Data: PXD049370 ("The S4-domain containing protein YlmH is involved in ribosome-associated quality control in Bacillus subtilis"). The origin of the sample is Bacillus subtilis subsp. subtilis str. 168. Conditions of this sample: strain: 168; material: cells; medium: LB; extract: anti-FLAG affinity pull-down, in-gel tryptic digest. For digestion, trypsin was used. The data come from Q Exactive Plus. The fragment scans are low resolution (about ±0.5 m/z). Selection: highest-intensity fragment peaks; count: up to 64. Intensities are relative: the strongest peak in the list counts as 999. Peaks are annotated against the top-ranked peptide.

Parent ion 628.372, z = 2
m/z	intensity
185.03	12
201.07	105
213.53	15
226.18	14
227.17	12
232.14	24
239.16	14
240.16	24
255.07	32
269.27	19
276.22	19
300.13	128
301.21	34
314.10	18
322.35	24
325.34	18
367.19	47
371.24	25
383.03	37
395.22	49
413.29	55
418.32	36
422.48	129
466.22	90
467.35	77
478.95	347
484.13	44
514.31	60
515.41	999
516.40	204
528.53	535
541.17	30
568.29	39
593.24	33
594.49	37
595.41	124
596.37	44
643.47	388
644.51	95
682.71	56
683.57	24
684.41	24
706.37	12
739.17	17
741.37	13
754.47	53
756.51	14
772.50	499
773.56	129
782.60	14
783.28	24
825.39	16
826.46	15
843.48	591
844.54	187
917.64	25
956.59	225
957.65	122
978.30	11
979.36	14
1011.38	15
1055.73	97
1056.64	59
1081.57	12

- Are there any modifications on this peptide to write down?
  No modification to report.

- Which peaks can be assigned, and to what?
  232.14 [y2] | 418.32 [y4] | 515.41 [y5] | 643.47 [y6] | 322.35 [y6^2] | 772.50 [y7] | 843.48 [y8] | 422.48 [y8^2] | 956.59 [y9] | 478.95 [y9^2] | 1055.73 [y10] | 528.53 [y10^2] | 201.07 [b2] | 300.13 [b3] | 413.29 [b4] | 371.24 [b7^2] | 754.47 [y7-H2O] | 395.22 [b4-H2O] | 466.22 [b5-H2O] | 595.41 [b6-H2O] | 516.40 [y5 isotope] | 596.37 [b6-H2O isotope] | 644.51 [y6 isotope] | 773.56 [y7 isotope] | 844.54 [y8 isotope] | 957.65 [y9 isotope] | 1056.64 [y10 isotope]

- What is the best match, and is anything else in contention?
  TVVLAEKPSVGR 99%

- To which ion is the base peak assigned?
  The ion at m/z 515.41 is y5, corresponding to the last 5 residues (PSVGR), charge 1+.